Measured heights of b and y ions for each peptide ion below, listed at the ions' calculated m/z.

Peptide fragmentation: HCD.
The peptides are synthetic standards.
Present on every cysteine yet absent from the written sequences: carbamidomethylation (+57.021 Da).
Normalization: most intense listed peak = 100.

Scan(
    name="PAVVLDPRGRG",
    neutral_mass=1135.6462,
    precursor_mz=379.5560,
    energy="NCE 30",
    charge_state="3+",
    msms=[(169.097, 10, "b2"), (268.166, 11, "b3"), (271.662, 100, "y5++"), (289.162, 2, "y3"), (367.234, 3, "b4"), (435.251, 1, "y8++"), (484.785, 4, "y9++"), (520.304, 6, "y10++")]
)

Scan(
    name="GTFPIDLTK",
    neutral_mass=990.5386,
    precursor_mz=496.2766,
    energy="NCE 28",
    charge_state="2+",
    msms=[(147.113, 8, "y1"), (159.076, 17, "b2"), (248.160, 6, "y2"), (343.708, 42, "y6++"), (361.245, 9, "y3"), (417.242, 12, "y7++"), (476.271, 15, "y4"), (589.356, 15, "y5"), (686.408, 100, "y6"), (833.477, 8, "y7")]
)

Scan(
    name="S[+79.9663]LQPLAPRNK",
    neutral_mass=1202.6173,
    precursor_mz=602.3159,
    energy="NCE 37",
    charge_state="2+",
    msms=[(261.156, 1, "y2"), (281.090, 2, "b2"), (398.245, 8, "y7++"), (409.148, 4, "b3"), (514.310, 18, "y4"), (585.347, 14, "y5"), (698.431, 11, "y6"), (795.484, 100, "y7"), (923.542, 3, "y8")]
)

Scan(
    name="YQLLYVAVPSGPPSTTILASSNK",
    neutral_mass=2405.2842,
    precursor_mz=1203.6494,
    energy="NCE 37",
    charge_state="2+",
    msms=[(147.113, 2, "y1"), (261.156, 6, "y2"), (292.129, 100, "b2"), (348.188, 7, "y3"), (405.213, 53, "b3"), (435.220, 12, "y4"), (506.257, 13, "y5"), (518.297, 16, "b4"), (608.333, 3, "y12++"), (619.341, 23, "y6"), (680.359, 1, "y14++"), (681.361, 6, "b5"), (732.425, 9, "y7"), (780.429, 5, "b6"), (833.473, 10, "y8"), (851.466, 6, "b7"), (934.520, 7, "y9"), (950.535, 1, "b8"), (1021.552, 3, "y10"), (1118.605, 6, "y11"), (1215.658, 18, "y12"), (1272.679, 10, "y13"), (1359.711, 4, "y14"), (1456.764, 45, "y15"), (1555.833, 4, "y16"), (1626.870, 2, "y17"), (1725.938, 1, "y18")]
)

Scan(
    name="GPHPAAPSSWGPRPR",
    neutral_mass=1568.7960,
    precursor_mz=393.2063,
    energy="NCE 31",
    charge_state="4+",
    msms=[(155.081, 1, "b2"), (175.119, 8, "y1"), (230.619, 2, "b5++"), (263.166, 1, "y4++"), (266.137, 2, "b6++"), (272.172, 8, "y2"), (291.677, 5, "y5++"), (292.140, 19, "b3"), (314.664, 1, "b7++"), (347.186, 24, "y9+++"), (384.717, 10, "y6++"), (389.193, 4, "b4"), (428.233, 28, "y7++"), (460.230, 24, "b5"), (471.749, 100, "y8++"), (520.275, 63, "y9++"), (525.326, 2, "y4"), (531.267, 27, "b6"), (555.794, 3, "y10++"), (582.347, 4, "y5"), (591.312, 2, "y11++"), (768.426, 1, "y6")]
)

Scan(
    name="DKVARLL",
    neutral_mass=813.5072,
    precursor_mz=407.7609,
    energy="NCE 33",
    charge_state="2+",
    msms=[(132.102, 20, "y1"), (244.129, 17, "b2"), (245.186, 3, "y2"), (285.672, 2, "b5++"), (343.198, 9, "b3"), (350.247, 13, "y6++"), (401.287, 5, "y3"), (472.324, 64, "y4"), (571.393, 100, "y5")]
)

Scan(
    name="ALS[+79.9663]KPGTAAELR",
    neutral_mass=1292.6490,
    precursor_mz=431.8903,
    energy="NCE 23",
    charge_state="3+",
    msms=[(175.119, 31, "y1"), (185.128, 71, "b2"), (244.645, 16, "y4++"), (280.164, 21, "y5++"), (288.203, 50, "y2"), (330.687, 5, "y6++"), (352.127, 4, "b3"), (368.175, 5, "b7++"), (407.725, 36, "y8++"), (417.246, 57, "y3"), (471.772, 9, "y9++"), (488.283, 87, "y4"), (555.271, 100, "y10++"), (559.320, 39, "y5"), (611.813, 4, "y11++"), (660.367, 5, "y6"), (717.389, 9, "y7"), (735.344, 2, "b7"), (806.381, 2, "b8"), (814.442, 47, "y8")]
)

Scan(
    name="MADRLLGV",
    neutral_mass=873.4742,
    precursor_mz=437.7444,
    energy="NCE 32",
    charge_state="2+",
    msms=[(118.086, 14, "y1"), (175.108, 23, "y2"), (203.085, 6, "b2"), (237.610, 1, "b4++"), (288.192, 2, "y3"), (294.152, 1, "b5++"), (474.213, 22, "b4"), (557.377, 13, "y5"), (587.297, 20, "b5"), (672.404, 65, "y6"), (700.381, 19, "b6"), (743.441, 100, "y7"), (757.403, 17, "b7")]
)